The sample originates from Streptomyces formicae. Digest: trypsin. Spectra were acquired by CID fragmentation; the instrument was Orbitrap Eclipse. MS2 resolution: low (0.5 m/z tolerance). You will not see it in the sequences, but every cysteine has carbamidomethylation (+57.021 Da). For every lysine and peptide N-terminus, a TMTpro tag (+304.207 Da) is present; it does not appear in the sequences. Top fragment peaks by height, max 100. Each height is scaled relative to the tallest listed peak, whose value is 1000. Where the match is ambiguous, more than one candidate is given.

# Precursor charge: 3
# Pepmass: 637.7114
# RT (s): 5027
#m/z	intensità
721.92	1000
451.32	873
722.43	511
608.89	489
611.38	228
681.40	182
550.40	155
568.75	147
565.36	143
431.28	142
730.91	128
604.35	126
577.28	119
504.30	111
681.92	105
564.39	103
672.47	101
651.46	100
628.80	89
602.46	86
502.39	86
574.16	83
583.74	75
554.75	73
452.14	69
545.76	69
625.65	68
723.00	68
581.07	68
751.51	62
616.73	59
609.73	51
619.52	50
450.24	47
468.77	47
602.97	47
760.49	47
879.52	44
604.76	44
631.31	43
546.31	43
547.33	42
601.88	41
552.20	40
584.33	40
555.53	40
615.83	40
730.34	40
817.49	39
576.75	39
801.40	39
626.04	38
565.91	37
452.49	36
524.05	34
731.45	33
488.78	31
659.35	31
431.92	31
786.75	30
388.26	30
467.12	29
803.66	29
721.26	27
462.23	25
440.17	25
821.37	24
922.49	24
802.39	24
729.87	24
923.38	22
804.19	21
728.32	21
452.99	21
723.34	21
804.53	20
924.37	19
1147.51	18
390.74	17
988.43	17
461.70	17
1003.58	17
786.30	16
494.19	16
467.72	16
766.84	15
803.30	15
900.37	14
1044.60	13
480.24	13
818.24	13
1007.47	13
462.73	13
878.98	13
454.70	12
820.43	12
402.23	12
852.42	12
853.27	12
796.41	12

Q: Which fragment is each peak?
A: 451.32 (y(1)); 452.14 (y(1) iso1); 502.39 (b(7) 2+); 550.40 (y(2)); 565.36 (b(9)-H2O 2+); 574.16 (b(9) 2+); 626.04 (y(9) 2+); 651.46 (y(3)); 672.47 (b(11)-H2O 2+); 681.40 (b(11) 2+); 721.92 (b(12)-H2O 2+); 730.91 (b(12) 2+); 760.49 (b(5)); 817.49 (b(6))

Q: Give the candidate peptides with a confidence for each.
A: DVAAVGWSGLTVK
P(correct): 0.99